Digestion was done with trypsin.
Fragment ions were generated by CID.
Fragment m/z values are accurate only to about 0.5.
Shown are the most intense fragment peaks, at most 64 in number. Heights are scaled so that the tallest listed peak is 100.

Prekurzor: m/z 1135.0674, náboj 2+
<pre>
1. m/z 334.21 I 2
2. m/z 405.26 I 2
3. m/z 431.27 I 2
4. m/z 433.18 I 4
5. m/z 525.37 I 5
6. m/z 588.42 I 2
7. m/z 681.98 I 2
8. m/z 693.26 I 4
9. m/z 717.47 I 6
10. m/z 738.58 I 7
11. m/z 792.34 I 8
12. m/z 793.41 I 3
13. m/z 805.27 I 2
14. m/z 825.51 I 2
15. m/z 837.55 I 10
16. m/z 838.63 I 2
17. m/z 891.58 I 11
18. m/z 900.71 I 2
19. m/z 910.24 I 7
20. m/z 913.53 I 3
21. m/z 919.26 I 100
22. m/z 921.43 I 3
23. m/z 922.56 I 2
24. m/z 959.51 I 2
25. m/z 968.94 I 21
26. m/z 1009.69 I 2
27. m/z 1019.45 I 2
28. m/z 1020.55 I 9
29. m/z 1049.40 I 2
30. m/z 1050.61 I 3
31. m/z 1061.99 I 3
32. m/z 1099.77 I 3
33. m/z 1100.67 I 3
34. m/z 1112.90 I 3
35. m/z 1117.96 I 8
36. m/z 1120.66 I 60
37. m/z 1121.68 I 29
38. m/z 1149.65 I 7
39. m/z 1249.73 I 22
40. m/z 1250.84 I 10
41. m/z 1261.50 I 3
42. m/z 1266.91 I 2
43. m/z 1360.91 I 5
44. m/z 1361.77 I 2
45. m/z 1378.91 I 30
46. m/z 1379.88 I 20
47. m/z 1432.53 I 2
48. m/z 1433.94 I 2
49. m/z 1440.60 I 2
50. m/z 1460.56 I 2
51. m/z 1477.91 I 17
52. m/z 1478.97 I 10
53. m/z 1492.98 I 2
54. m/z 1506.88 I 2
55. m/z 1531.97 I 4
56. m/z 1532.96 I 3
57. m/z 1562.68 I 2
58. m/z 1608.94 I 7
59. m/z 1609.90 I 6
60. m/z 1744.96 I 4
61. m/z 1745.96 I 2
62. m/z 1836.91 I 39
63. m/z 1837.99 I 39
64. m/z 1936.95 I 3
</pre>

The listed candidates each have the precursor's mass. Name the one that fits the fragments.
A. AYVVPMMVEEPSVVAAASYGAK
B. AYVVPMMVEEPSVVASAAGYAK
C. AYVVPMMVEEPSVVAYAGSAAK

Answer: A
b and y ions that find a matching peak: 22 for A, 20 for B and 20 for C.

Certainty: 0.99
Ions assigned: 334.21 (b_3+) | 525.37 (y_5+) | 738.58 (y_8+) | 792.34 (b_7+) | 793.41 (b_7+ isotope) | 837.55 (y_9+) | 838.63 (y_9+ isotope) | 891.58 (b_8+) | 919.26 (y_18++) | 968.94 (y_19++) | 1020.55 (b_9+) | 1099.77 (y_21++) | 1120.66 (y_12+) | 1149.65 (b_10+) | 1249.73 (y_13+) | 1250.84 (y_13+ isotope) | 1360.91 (y_14-H2O+) | 1378.91 (y_14+) | 1379.88 (y_14+ isotope) | 1477.91 (y_15+) | 1478.97 (y_15+ isotope) | 1531.97 (b_14+) | 1532.96 (b_14+ isotope) | 1608.94 (y_16+) | 1609.90 (y_16+ isotope) | 1744.96 (b_17+) | 1745.96 (b_17+ isotope) | 1836.91 (y_18+) | 1837.99 (y_18+ isotope)